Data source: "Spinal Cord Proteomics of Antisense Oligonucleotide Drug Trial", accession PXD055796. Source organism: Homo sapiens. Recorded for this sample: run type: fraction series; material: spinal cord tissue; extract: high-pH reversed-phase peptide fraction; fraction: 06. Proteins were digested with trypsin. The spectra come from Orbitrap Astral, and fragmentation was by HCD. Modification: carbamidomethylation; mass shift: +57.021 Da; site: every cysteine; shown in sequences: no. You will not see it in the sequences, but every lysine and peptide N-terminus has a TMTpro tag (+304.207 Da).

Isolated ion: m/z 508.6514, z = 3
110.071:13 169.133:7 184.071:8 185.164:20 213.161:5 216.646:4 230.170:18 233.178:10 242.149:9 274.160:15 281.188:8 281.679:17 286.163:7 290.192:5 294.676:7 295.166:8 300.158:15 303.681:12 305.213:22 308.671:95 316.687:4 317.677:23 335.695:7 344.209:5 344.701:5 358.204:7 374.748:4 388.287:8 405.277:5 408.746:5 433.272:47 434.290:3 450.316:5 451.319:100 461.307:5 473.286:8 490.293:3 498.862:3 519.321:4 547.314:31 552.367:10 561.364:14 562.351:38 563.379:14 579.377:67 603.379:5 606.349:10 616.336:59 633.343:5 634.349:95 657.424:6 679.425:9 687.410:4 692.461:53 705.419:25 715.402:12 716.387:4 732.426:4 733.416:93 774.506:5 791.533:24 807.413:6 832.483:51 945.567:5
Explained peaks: 451.319 y1 +K; 579.377 y2 +Q; 290.192 y2++; 692.461 y3 +L; 791.533 y4 +V; 433.272 b1 +Q; 547.314 b2 +N; 634.349 b3 +S; 733.416 b4 +V; 832.483 b5 +V; 945.567 b6 +L; 434.290 y1-NH3; 561.364 y2-H2O; 562.351 y2-NH3; 281.679 y2-NH3++; 774.506 y4-NH3; 616.336 b3-H2O; 715.402 b4-H2O; 716.387 b4-NH3; 405.277 a1; 519.321 a2; 606.349 a3; 705.419 a4; 185.164 internal-VL-CO; 213.161 internal-VL; 242.149 internal-LQ; 305.213 whole tag
ID: QNSVVLQK
Probability correct: 0.99
Next best: none close
Molecular formula: C55[13C]14H120N14[15N]4O19
Bonds covered: 7 of 7
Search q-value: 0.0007
Organism: Homo sapiens